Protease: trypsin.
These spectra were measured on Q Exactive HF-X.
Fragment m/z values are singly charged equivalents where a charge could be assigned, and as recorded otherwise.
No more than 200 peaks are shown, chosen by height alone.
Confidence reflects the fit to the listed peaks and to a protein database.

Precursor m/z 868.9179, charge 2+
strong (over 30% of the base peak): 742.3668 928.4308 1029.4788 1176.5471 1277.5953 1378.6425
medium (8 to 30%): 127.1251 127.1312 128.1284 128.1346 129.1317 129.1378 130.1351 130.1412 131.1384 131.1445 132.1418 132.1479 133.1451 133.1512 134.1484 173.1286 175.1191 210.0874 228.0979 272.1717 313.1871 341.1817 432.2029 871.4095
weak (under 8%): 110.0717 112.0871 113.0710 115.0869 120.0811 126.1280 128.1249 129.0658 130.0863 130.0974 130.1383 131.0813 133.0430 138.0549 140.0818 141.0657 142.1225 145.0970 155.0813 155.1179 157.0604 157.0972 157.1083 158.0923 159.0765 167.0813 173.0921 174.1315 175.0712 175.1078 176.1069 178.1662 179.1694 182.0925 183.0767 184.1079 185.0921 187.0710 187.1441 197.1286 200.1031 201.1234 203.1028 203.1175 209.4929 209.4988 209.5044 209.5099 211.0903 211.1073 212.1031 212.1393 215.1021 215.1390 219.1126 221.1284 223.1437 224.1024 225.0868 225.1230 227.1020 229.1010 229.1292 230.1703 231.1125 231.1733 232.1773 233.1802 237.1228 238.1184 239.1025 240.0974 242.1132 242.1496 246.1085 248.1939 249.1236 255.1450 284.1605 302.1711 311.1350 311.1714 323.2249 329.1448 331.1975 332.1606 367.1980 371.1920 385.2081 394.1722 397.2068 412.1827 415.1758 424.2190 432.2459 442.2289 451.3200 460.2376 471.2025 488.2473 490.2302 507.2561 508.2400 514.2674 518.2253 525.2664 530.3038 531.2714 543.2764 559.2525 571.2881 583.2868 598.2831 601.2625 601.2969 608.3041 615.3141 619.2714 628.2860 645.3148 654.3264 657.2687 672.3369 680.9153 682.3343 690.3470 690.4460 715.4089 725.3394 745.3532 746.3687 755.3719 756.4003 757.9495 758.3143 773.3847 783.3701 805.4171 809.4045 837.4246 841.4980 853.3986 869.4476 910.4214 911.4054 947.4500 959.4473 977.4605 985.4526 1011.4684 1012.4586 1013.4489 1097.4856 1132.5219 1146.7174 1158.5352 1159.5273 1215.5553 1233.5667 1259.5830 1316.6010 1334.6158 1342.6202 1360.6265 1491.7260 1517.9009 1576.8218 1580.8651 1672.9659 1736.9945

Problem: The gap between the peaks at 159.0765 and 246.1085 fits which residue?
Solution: Difference 87.0320, in line with serine (S) (residue mass 87.0320).

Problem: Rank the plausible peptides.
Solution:
1. ASSITTFTGEPNVC(cam)PR | 99%

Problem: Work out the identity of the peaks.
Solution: 742.3668 -> y6, 1029.4788 -> y9, 928.4308 -> y8, 1176.5471 -> y10, 1378.6425 -> y12, 1277.5953 -> y11, 228.0979 -> b3-H2O, 432.2029 -> y3, 272.1717 -> y2, 134.1484 -> reporter ion, 133.1451 -> reporter ion, 132.1479 -> reporter ion, 129.1317 -> reporter ion, 130.1351 -> reporter ion, 128.1346 -> reporter ion, 131.1384 -> reporter ion, 131.1445 -> reporter ion, 132.1418 -> reporter ion, 871.4095 -> y7, 127.1251 -> reporter ion, 130.1412 -> reporter ion, 173.1286 -> internal SI-CO, 129.1378 -> reporter ion, 133.1512 -> reporter ion, 341.1817 -> b4-H2O, 128.1284 -> reporter ion, 175.1191 -> y1, 127.1312 -> reporter ion, 246.1085 -> b3, 126.1280 -> reporter ion, 725.3394 -> y6-NH3, 415.1758 -> y3-NH3, 284.1605 -> internal SIT-H2O, 185.0921 -> internal TT-H2O, 255.1450 -> y2-NH3, 471.2025 -> internal PNVC(cam), 120.0811 -> immonium F, 531.2714 -> y4, 302.1711 -> internal SIT, 159.0765 -> b2, 460.2376 -> b5, 1360.6265 -> y12-H2O, 1259.5830 -> y11-H2O, 311.1714 -> internal PNV, 215.1390 -> internal IT, 212.1031 -> internal PN, 442.2289 -> b5-H2O, 1158.5352 -> y10-H2O, 201.1234 -> internal SI, 249.1236 -> internal TF, 543.2764 -> b6-H2O, 221.1284 -> internal TF-CO, 203.1028 -> internal TT, 645.3148 -> y5, 1011.4684 -> y9-H2O, 197.1286 -> internal IT-H2O, 432.2459 -> a5, 628.2860 -> y5-NH3, 175.1078 -> internal TT-CO, 231.1125 -> internal TF-H2O, 1012.4586 -> y9-NH3, 141.0657 -> b2-H2O, 853.3986 -> y7-H2O, 1491.7260 -> y13, 112.0871 -> immonium R-NH3, 175.0712 -> internal SS, 911.4054 -> y8-NH3, 158.0923 -> y1-NH3, 690.3470 -> b7-H2O, 910.4214 -> y8-H2O, 229.1010 -> b3-H2O isotope, 157.0604 -> internal SS-H2O, 187.1441 -> internal IT-CO, 227.1020 -> internal EP, 184.1079 -> internal PN-CO, 977.4605 -> b10-H2O, 130.1383 -> reporter ion, 128.1249 -> reporter ion, 809.4045 -> b8, 157.1083 -> y1-H2O, 187.0710 -> internal GE, 174.1315 -> internal SI-CO isotope, 133.0430 -> immonium C(cam), 746.3687 -> y13 2+

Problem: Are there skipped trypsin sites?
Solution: None present.

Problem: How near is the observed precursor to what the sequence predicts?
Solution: With a calculated m/z of 868.9172, the error comes to +0.8 ppm.